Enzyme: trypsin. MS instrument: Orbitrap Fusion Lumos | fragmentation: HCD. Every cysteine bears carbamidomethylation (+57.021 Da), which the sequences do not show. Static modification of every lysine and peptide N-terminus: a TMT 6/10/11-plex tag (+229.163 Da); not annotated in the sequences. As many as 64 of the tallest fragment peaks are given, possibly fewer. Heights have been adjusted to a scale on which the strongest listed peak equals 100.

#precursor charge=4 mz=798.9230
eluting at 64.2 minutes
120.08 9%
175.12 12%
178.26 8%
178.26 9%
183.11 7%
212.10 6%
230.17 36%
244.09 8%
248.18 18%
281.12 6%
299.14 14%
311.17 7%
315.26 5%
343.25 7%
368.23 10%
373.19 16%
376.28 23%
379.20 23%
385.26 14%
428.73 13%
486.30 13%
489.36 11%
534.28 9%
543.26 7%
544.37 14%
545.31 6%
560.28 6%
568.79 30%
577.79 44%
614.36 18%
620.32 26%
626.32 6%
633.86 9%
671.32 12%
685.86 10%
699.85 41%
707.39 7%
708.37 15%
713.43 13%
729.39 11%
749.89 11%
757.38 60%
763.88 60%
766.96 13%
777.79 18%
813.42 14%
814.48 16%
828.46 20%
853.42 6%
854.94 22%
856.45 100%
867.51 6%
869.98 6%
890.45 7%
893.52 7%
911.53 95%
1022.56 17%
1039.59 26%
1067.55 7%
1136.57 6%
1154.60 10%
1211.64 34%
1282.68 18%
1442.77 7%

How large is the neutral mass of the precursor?
3191.663 Da, calculated as (m/z − 1.00728) × 4.

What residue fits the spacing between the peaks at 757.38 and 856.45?
The peaks are 99.07 apart, matching valine (V) with residue mass 99.07.

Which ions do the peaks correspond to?
120.08 is imm. F, 175.12 is y1, 212.10 is internal PN, 230.17 is tag ion, 244.09 is internal DQ, 281.12 is internal PNS-H2O, 299.14 is internal PNS, 311.17 is internal VPN, 368.23 is y3-NH3, 373.19 is internal PFQ, 379.20 is b5 2+, 385.26 is y3, 428.73 is b6 2+, 486.30 is y4, 534.28 is b8 2+, 543.26 is internal PNSPF, 568.79 is b9-H2O 2+, 577.79 is b9 2+, 614.36 is y5, 620.32 is b4, 626.32 is b10 2+, 671.32 is internal PNSPFQ, 699.85 is b11 2+, 713.43 is y6, 729.39 is a5, 757.38 is b5, 763.88 is b12 2+, 813.42 is b13 2+, 814.48 is y7, 828.46 is a6, 854.94 is b14-H2O 2+, 856.45 is b6, 890.45 is b15-H2O 2+, 893.52 is y8-H2O, 911.53 is y8, 1022.56 is y9-NH3, 1039.59 is y9, 1067.55 is b8, 1136.57 is b9-H2O, 1211.64 is y11, 1282.68 is y12

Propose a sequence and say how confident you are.
FGGEHVPNSPFQVTALAGDQPTVQTPLR (0.99)

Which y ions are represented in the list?
y1, y3, y4, y5, y6, y7, y8, y9, y11 and y12.

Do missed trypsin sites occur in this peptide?
No missed sites.